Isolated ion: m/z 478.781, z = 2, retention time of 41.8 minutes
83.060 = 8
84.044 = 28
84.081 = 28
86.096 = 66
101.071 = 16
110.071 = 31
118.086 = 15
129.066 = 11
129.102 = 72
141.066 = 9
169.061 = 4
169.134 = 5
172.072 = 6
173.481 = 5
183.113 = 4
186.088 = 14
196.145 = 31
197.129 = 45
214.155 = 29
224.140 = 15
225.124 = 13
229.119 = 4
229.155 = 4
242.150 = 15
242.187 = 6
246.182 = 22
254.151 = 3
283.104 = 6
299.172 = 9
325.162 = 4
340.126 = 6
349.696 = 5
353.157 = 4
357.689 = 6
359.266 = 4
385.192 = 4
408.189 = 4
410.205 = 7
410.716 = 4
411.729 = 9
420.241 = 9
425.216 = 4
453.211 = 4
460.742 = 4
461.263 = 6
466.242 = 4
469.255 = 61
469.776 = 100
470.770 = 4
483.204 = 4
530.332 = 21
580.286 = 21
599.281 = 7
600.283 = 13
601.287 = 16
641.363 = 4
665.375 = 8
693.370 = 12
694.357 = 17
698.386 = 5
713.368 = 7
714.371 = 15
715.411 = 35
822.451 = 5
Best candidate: QLGQGNLKV (prob. 99%)
Elemental formula: C41H73N13O13
Monoisotopic mass: 955.5451 Da
Bonds covered: 6 of 8
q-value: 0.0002
From protein: Cleavage and polyadenylation specificity factor subunit 1 (CPSF1, Q10570)
Protein positions: 882-890
Neutral mass: 955.547 Da
Residues whose order the peaks leave open: Q1-L2, G5-N6
Peak labels:
* 84.044 = Q-NH3 immonium
* 84.081 = K-NH3 immonium
* 86.096 = L/I immonium
* 101.071 = a1
* 118.086 = y1
* 172.072 = internal GN
* 186.088 = internal GQ
* 214.155 = a2
* 224.140 = b2-H2O
* 225.124 = b2-NH3
* 229.155 = y2-NH3
* 242.150 = b2
* 242.187 = internal LK
* 246.182 = y2
* 299.172 = b3
* 349.696 = y7-NH3(2+)
* 359.266 = y3
* 410.205 = b4-NH3
* 411.729 = b8-NH3(2+)
* 420.241 = b8(2+)
* 466.242 = b5-H2O
* 469.776 = precursor-H2O(2+)
* 530.332 = y5
* 580.286 = b6-H2O
* 641.363 = y6-NH3
* 693.370 = b7-H2O
* 694.357 = b7-NH3
* 698.386 = y7-NH3
* 715.411 = y7
* 822.451 = b8-NH3

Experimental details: Sample organism: Homo sapiens. Sample details: run type: fraction series; strain: SK-N-MC expressing HLA-A*02:01; material: cells; health: Ewing sarcoma; treatment: interferon gamma; dose: 100 IU/mL; time: 24 h; extract: HLA class I peptides (bb7.2 immunoprecipitation); fraction: 5. Sample preparation did not include digestion with a protease. How were the spectra acquired? On Orbitrap Fusion, using HCD.